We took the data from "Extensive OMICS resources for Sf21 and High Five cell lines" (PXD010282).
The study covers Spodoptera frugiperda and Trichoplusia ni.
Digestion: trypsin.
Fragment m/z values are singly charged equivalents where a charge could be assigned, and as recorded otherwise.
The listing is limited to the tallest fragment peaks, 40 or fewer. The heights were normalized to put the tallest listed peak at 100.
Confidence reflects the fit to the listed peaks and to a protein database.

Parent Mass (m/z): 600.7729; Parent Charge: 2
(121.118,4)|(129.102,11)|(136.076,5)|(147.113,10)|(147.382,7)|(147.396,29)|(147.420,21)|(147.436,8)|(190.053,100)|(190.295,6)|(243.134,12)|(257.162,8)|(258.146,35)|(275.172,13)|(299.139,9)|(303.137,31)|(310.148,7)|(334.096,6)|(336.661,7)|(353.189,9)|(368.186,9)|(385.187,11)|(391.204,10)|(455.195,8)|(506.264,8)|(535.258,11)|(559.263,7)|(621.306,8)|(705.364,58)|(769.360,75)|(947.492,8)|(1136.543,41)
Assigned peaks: y1 (147.11), y3 (391.20), y5 (535.26), y6(2+) (336.66), y7 (769.36), y7(2+) (385.19), b1 (190.05), b2 (303.14), y1-18 (129.10), y7-64 (705.36), y7-64(2+) (353.19), y9-64 (947.49), LE internal (243.13)
What it could be:
1. [Acetyl]-M[Oxidation]LEPHGSPM[Oxidation]K, almost certain, 99%
Modified residues: acetylation on the N-terminus, oxidation on M1 and oxidation on M9 | Calculated mass: 1199.5315 Da | Bonds covered: 7 of 9 | Neutral mass: 1199.531 Da | Order not fixed by the main ion series: G6-S7, P8-M9